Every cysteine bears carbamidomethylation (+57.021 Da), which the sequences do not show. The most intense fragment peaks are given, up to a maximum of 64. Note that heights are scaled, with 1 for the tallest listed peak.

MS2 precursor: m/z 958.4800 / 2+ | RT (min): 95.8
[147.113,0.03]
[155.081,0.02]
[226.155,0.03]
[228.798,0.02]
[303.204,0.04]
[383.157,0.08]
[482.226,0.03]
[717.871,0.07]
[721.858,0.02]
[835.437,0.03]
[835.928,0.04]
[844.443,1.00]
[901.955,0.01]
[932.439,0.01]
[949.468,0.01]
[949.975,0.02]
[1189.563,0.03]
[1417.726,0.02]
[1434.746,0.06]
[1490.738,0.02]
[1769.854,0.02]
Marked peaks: y1 = 147.113 | y3 = 303.204 | y14 = 1434.746 | y14 2+ = 717.871 | y17 2+ = 844.443 | y18 2+ = 901.955 | b4 = 383.157 | b5 = 482.226 | b18 = 1769.854 | y17-H2O 2+ = 835.437 | y17-NH3 2+ = 835.928 | parent-H2O 2+ = 949.468 | parent-NH3 2+ = 949.975 | int(PG) = 155.081
ID: (+42.01)-ADPGVPGRYESGTGNLGVK - fairly confident, 90%
Modifications: acetylation on the N-terminus; Monoisotopic mass: 1914.9436 Da; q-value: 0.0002; Protein match: Uncharacterized protein C1orf50 homolog (Q5EBG8); Location: 2-20; Organism: Mus musculus; Observed mass: 1914.945 Da; Order taken from the database: P3-G4, P6-L16, G17-V18

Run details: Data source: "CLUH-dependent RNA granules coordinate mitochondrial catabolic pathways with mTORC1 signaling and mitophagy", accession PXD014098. Organism: Mus musculus. Cleaved with trypsin. Mass spectrometer Q Exactive, fragmentation HCD.